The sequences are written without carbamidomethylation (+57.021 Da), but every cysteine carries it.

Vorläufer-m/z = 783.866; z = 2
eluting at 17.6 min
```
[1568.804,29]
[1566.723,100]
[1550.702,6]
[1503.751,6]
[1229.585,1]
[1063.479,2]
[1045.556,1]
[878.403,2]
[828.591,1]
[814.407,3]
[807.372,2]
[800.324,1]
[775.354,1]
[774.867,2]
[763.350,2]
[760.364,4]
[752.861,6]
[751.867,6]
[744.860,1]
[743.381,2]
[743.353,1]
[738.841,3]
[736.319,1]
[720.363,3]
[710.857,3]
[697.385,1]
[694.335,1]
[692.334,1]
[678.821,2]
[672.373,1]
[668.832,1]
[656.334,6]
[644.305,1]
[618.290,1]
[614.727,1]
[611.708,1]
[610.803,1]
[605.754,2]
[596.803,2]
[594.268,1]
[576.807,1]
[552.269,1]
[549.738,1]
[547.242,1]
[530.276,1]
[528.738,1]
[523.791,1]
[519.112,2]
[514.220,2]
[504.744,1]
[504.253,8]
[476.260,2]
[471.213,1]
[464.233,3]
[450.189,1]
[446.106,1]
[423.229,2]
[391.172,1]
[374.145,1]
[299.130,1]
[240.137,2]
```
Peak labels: {"y4": 464.233, "y6 +VE": 692.334, "y7 +D": 807.372, "y8 +A": 878.403, "y10 +NA": 1063.479, "b3 +M[+15.9949]KD": 391.172, "b4 +L": 504.253, "b5 +N": 618.290, "b7 +AA": 760.364, "y8-CH4SO": 814.407, "b3-NH3": 374.145, "b7-NH3": 743.353, "parent-CH4SO++": 751.867, "parent-H2O++": 774.867, "parent-NH3++": 775.354, "parent": 1566.723}
First choice: M[+15.9949]KDLNAADVEAAM[+15.9949]R - fairly high
Modifications: oxidation on M1 and oxidation on M13 | Chemical formula: C62H107N19O24S2 | Theoretical neutral mass: 1565.7178 Da | Explained intensity: 56% | Backbone bonds with an ion: 7 of 13 | Source protein: Large ribosomal subunit protein uL11 (rplK, Q57CP4) | Protein positions: 114-127 | Species: Brucella abortus | Measured neutral mass: 1565.717 Da | Residues whose order the peaks leave open: M1-D3, V9-E10, A11-R14

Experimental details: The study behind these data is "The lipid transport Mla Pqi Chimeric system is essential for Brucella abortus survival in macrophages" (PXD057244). Source species: Brucella abortus. Sample details: material: cell lysate; extract: Strep-tag affinity pull-down of MpcA (MagStrep XT beads). Proteins were subjected to digestion with trypsin. Acquisition instrument: timsTOF Pro.